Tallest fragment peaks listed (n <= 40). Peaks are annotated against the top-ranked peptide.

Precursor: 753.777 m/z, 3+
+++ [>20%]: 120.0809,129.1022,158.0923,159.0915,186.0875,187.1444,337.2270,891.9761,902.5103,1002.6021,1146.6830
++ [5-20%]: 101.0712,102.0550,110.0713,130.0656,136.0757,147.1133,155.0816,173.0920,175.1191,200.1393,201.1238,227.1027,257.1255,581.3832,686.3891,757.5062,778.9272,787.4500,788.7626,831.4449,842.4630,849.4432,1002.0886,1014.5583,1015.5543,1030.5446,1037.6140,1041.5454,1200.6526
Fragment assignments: 101.07 is Imm-Q | 102.06 is Imm-E | 120.08 is Imm-F | 129.10 is y_1-H2O | 147.11 is y_1 | 158.09 is a_2 | 186.09 is b_2 | 200.14 is y_2-H2O | 201.12 is y_2-NH3 | 257.13 is b_3 | 686.39 is b_7 | 757.51 is y_7 | 1002.09 is y_18++ | 1014.56 is b_10 | 1037.61 is y_19++ | 1146.68 is y_10
Call: NAASLTKSQLVFELGKQLLAK
Chance of being right: 90%
Next best: none
Modifications: none | Share of listed intensity explained: 44% | Cleavages seen: 7 of 20 | Source protein: Transcription termination factor Rho (rho, B2UR37) | Residues: 84-104 | Organism: Akkermansia muciniphila | Neutral mass: 2258.309 Da

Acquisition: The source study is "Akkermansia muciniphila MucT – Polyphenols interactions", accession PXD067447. Species: Akkermansia muciniphila ATCC BAA-835. Sample conditions: strain: MucT (ATCC BAA-835); material: cells; medium: basal medium; treatment: vehicle control; time: 21 h. Protease: trypsin. The peptide ions were fragmented by HCD; the mass spectrometer was Orbitrap Exploris 480.